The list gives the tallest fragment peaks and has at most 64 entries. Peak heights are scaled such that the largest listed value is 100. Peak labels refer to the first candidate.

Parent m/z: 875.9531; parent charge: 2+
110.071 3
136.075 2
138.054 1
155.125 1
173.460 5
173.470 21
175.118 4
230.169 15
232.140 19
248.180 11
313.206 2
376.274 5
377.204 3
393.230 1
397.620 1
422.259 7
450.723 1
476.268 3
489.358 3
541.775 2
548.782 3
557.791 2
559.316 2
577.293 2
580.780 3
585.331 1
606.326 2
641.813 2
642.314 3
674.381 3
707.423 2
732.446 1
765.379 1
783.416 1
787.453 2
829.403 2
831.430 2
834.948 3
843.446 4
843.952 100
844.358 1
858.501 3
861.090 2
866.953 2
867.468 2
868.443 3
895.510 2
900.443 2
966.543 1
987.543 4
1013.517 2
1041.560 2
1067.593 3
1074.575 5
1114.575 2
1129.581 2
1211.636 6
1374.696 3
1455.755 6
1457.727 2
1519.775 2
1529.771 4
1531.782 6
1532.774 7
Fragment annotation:
- 175.118: y1 +R
- 232.140: y2 +G
- 674.381: y6
- 858.501: y8 +AI
- 987.543: y9 +E
- 1074.575: y10 +S
- 1211.636: y11 +H
- 606.326: y11^2
- 1374.696: y12 +Y
- 377.204: b1 +(+229.16)-M(+15.99)
- 476.268: b2-CH4SO
- 829.403: b5-CH4SO
- 900.443: b6-CH4SO
- 1013.517: b7-CH4SO
- 1114.575: b8-CH4SO
- 580.780: b8-H2O^2
- 1455.755: b11-CH4SO
- 843.952: p-CH4SO^2
- 866.953: p-H2O^2
- 110.071: imm H
- 136.075: imm Y
- 230.169: cleaved tag
Peptide call: (+229.16)-M(+15.99)YHSEAITLLDGR (very high)
Modified residues: a TMT 6/10/11-plex tag on the N-terminus and oxidation on M1
Molecular formula: C73[13C]4H124N19[15N]O24S
Matched intensity: 59%
Species: Chaetomium thermophilum

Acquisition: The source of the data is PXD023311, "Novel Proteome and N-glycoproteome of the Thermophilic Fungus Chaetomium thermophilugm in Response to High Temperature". The biological material was derived from Thermochaetoides thermophila. Experimental condition: strain: CGMCC 3.17990; material: mycelium; medium: CCM medium; time: 3 days growth; temperature: 30, 50 and 55 °C mixed in one TMT set; fraction: 18. Digestion: trypsin. Note that the data were acquired on Q Exactive Plus with HCD fragmentation.